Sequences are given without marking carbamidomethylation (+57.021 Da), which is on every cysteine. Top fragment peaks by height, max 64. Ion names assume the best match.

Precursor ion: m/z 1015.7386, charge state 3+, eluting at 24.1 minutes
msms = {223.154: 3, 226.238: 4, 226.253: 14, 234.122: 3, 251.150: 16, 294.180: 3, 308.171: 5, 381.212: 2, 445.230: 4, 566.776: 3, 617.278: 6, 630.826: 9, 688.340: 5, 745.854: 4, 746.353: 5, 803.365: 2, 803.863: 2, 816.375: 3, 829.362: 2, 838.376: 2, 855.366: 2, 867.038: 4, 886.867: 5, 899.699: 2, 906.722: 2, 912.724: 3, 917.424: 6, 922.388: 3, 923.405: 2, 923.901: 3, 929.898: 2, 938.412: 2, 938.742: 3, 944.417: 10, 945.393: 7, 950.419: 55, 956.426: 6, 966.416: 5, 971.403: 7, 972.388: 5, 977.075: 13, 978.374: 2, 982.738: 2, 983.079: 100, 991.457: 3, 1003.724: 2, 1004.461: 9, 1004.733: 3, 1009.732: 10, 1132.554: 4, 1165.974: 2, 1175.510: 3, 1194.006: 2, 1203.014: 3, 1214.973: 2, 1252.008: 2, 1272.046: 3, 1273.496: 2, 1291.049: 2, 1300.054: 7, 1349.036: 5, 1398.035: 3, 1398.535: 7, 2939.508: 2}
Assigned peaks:
294.18: y2 +FK
381.21: y3 +S
816.38: y8
917.42: y9 +T
1004.46: y10 +S
1132.55: y11 +K
566.78: y11(2+)
630.83: y12(2+) +K
688.34: y13(2+) +D
745.85: y14(2+) +D
803.37: y15(2+) +D
886.87: y16(2+) +S[Phospho]
1214.97: y22(2+)
1398.04: y26(2+)
251.15: b2 +IH
308.17: b3 +G
445.23: b4 +H
617.28: b6 +GD
991.46: b10
1273.50: b12 +S[Phospho]D
1165.97: y22-H3PO4(2+)
1252.01: y24-H3PO4(2+)
1349.04: y26-H3PO4(2+)
1175.51: b12-H3PO4
972.39: b18-H3PO4(2+)
223.15: a2
983.08: p-H3PO4(3+)
1009.73: p-H2O(3+)
746.35: y14(2+)+i
803.86: y15(2+)+i
1398.54: y26(2+)+i
Peptide: IHGHGDSSSLS[Phospho]DS[Phospho]DDDKKSTSSSSSSFK - uncertain / IHGHGDS[Phospho]SSLSDS[Phospho]DDDKKSTSSSSSSFK - outside chance / IHGHGDSSS[Phospho]LSDS[Phospho]DDDKKSTSSSSSSFK - outside chance / IHGHGDSS[Phospho]SLSDS[Phospho]DDDKKSTSSSSSSFK - outside chance
The site of the modification is ambiguous.

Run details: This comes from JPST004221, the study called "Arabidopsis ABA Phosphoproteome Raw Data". Species: Arabidopsis thaliana. Phosphopeptides enriched by HAMMOC (hydroxy acid-modified metal oxide chromatography); label-free quantification by data-dependent acquisition on a Q Exactive. Experimental condition: strain: Col-0; genotype: wild type; material: root; treatment: abscisic acid (ABA); dose: 50 µM; time: 0 min; extract: phosphopeptide enrichment (HAMMOC). The proteins were cleaved with trypsin. Note that the data were acquired on Q Exactive with HCD fragmentation.